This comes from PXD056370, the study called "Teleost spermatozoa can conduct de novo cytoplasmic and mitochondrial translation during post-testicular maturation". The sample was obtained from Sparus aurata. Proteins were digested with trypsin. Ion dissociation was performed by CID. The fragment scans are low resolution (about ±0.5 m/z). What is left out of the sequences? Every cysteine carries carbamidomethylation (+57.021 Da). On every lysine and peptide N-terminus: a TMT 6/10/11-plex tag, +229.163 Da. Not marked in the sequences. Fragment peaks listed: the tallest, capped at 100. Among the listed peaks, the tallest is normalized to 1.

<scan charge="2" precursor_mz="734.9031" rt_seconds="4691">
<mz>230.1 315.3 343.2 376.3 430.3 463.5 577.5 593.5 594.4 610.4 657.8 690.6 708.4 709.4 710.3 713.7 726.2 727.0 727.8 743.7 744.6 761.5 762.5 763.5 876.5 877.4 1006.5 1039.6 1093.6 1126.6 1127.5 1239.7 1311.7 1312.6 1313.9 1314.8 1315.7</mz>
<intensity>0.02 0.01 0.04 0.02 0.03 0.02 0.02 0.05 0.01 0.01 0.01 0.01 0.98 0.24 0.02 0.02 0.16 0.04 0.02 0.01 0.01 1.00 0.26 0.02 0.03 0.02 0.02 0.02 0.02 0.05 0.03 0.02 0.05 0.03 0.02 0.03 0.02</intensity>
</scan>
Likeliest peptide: LSYDPSNSK
Confidence in the match: very high
Molecular formula: C59[13C]8H107N13[15N]2O21
Share of listed intensity explained: 89%
Backbone bonds with an ion: 7 of 8
Protein: Carbonic anhydrase (cahz, A0A671VMP8)
Stretches of unproven order: P5-S6
Peak annotations: 761.5 = y5, 708.4 = b4, 762.5 = y5 isotope, 709.4 = b4 isotope, 726.2 = precursor-18(2+), 593.5 = b3, 1126.6 = y8, 343.2 = b1, 876.5 = y6, 430.3 = b2, 1127.5 = y8 isotope, 463.5 = y2, 1039.6 = y7, 376.3 = y1, 1006.5 = b7, 577.5 = y3, 1093.6 = b8, 877.4 = y6 isotope, 315.3 = a1, 594.4 = b3 isotope